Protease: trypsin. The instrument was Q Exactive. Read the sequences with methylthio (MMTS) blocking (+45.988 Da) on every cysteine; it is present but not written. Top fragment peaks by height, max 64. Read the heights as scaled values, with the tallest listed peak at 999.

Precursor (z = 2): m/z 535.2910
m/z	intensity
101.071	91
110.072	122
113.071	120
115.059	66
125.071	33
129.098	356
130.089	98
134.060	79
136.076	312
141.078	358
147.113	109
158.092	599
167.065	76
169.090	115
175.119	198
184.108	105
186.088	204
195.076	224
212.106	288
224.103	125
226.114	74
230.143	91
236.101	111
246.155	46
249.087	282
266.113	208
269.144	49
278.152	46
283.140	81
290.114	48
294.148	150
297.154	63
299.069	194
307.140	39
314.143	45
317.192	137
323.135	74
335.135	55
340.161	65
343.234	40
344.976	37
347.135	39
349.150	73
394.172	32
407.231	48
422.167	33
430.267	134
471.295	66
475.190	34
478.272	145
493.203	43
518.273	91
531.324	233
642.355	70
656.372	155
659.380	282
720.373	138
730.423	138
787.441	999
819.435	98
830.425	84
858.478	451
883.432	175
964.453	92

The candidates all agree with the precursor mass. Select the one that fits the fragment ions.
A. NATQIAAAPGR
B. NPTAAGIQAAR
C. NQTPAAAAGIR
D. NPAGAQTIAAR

The answer is D, NPAGAQTIAAR. Totals of matched b and y ions: 3 for A, 6 for B, 2 for C and 12 for D.

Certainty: 0.99
Peak assignments:
m/z 175.119: y1
m/z 246.155: y2
m/z 317.192: y3
m/z 531.324: y5
m/z 659.380: y6
m/z 730.423: y7
m/z 787.441: y8
m/z 858.478: y9
m/z 478.272: y10++
m/z 212.106: b2
m/z 283.140: b3
m/z 340.161: b4
m/z 158.092: y1-NH3
m/z 642.355: y6-NH3
m/z 195.076: b2-NH3
m/z 266.113: b3-NH3
m/z 323.135: b4-NH3
m/z 394.172: b5-NH3
m/z 184.108: a2
m/z 297.154: internal PAGA
m/z 101.071: immonium Q
Likely also present: NAYGQGAIM[Oxidation]K, 2+, precursor 534.76. Ions: y1 147.113, b2 186.088, y2 294.148, b3 349.150, y3 407.231, y7 720.373, y8 883.432